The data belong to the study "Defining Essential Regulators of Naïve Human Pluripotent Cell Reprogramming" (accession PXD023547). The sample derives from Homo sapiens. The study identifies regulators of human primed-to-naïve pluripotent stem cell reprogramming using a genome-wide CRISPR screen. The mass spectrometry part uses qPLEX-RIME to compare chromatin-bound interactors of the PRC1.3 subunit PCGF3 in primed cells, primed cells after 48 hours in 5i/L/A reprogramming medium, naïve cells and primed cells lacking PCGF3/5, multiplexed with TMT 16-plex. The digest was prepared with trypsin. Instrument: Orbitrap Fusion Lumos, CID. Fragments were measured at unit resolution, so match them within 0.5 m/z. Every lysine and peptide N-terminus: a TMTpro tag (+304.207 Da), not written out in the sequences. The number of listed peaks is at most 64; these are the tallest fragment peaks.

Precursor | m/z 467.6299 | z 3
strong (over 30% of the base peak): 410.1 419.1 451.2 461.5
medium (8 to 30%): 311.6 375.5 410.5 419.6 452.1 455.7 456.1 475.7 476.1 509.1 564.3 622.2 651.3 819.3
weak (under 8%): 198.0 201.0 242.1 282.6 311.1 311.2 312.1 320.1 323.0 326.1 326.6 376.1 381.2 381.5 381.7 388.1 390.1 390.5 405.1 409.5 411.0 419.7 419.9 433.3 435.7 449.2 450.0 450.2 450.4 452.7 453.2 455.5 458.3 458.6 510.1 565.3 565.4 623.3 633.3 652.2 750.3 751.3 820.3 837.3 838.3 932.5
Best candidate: AYIQGLK [45%] or FSLQGLK [15%] or other [40%]
The fragments do not clearly separate these candidates.
Fragment ions (top candidate): 451.2 = y1; 410.1 = b5-18^2; 461.5 = parent-18^3; 419.1 = b5^2; 475.7 = b6^2; 375.5 = y4^2; 311.6 = y3^2; 452.1 = y1+i; 564.3 = y2; 376.1 = b1; 837.3 = b5; 932.5 = b6-18; 838.3 = b5+i; 565.3 = y2+i